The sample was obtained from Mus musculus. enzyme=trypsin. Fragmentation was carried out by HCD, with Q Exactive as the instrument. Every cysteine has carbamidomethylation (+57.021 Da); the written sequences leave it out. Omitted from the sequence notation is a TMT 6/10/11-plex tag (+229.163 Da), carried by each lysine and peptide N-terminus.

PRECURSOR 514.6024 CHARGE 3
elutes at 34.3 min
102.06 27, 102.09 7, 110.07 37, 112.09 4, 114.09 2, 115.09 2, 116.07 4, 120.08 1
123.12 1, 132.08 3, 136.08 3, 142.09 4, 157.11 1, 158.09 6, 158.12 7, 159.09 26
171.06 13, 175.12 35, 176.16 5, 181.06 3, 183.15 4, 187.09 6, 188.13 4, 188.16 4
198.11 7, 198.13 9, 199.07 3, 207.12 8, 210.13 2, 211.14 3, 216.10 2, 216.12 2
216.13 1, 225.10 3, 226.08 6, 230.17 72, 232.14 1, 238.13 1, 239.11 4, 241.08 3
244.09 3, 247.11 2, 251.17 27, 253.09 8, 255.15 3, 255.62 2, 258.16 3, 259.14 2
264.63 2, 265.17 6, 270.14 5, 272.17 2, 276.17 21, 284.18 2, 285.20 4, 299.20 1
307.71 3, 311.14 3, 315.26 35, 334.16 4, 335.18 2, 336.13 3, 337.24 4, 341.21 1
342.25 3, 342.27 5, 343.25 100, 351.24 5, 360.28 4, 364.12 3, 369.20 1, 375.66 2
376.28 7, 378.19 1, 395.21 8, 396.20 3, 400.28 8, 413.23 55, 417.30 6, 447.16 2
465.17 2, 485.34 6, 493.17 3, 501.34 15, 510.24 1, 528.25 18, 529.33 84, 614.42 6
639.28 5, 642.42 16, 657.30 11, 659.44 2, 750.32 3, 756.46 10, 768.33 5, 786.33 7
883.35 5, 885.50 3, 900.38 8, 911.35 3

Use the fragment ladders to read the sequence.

With a charge of 3+, the precursor at m/z 514.6024 amounts to 1540.785 Da as a neutral molecule.

y ladder from the C-terminus, baseline water + proton = 19.018:
y1 175.12: +156.10 = R
y2 276.17: +101.05 = T
y3 413.23: +137.06 = H
y4 528.25: +115.02 = D
y5 657.30: +129.05 = E
y6 786.33: +129.03 = E
y7 900.38: +114.05 = N
From the last y ion to the whole peptide (MH+): 641.41 = an unassigned stretch

From the N-terminus, the b series, with one proton (1.007) as its origin:
b1 343.25: +342.24 = L/I with the terminal +229.16
b2 529.33: +186.08 = W
b3 642.42: +113.09 = L/I
b4 756.46: +114.04 = N
b5 885.50: +129.04 = E

Match = IWINEEDHTR, mass (calc.) = 1540.784 Da. Caveat: nothing in these steps tells L from I.

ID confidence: very strong, 99%
Assigned peaks: 102.06 immonium E; 110.07 immonium H; 112.09 immonium R-NH3; 157.11 y1-H2O; 158.09 y1-NH3; 159.09 immonium W; 175.12 y1; 198.11 y3-H2O++; 207.12 y3++; 216.10 int(NE-CO); 225.10 int(DH-CO); 226.08 int(NE-H2O); 230.17 intact tag; 239.11 int(HT); 244.09 int(NE); 253.09 int(DH); 255.62 y4-H2O++; 258.16 y2-H2O; 259.14 y2-NH3; 264.63 y4++; 276.17 y2; 315.26 a1; 343.25 b1; 395.21 y3-H2O; 396.20 y3-NH3; 413.23 y3; 501.34 a2; 510.24 y4-H2O; 528.25 y4; 529.33 b2; 614.42 a3; 639.28 y5-H2O; 642.42 b3; 657.30 y5; 756.46 b4; 768.33 y6-H2O; 786.33 y6; 883.35 y7-NH3; 885.50 b5; 900.38 y7